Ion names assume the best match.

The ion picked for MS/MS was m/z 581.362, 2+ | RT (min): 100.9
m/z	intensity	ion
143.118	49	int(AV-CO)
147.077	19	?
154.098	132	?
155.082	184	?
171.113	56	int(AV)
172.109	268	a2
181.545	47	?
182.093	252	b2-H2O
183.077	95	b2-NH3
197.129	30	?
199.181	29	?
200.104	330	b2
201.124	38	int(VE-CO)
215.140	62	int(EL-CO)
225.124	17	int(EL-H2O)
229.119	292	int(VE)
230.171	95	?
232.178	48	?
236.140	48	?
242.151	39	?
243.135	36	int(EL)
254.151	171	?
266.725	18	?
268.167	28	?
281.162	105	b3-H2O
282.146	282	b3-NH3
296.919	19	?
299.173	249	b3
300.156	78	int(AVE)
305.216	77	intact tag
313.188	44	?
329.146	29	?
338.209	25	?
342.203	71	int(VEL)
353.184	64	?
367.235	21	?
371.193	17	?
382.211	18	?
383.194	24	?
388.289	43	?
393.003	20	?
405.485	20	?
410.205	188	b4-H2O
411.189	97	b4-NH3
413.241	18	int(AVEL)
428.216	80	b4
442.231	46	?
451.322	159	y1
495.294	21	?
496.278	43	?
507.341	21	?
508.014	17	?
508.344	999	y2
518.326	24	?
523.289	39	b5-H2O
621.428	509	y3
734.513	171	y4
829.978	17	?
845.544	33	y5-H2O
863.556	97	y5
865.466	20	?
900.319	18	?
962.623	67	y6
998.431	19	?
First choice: QAVELLGK(tmtpro)
Reliability: 99%
Mods: a TMTpro tag on K8; Formula: C46[13C]7H93N11[15N]2O15; Monoisotopic mass: 1160.7090 Da; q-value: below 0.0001; Source protein: Gamma-soluble NSF attachment protein (Napg, Q9CWZ7); Taxon: Mus musculus

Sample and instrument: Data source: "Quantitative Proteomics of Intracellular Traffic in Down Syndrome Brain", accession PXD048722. Origin (species): Mus musculus. Conditions of this sample: strain: Ts65Dn x B6C3F1 offspring; material: cerebral cortex synaptic fraction; extract: Triton-insoluble synaptic fraction. Peptides were produced with trypsin as the protease. Instrument: Orbitrap Fusion.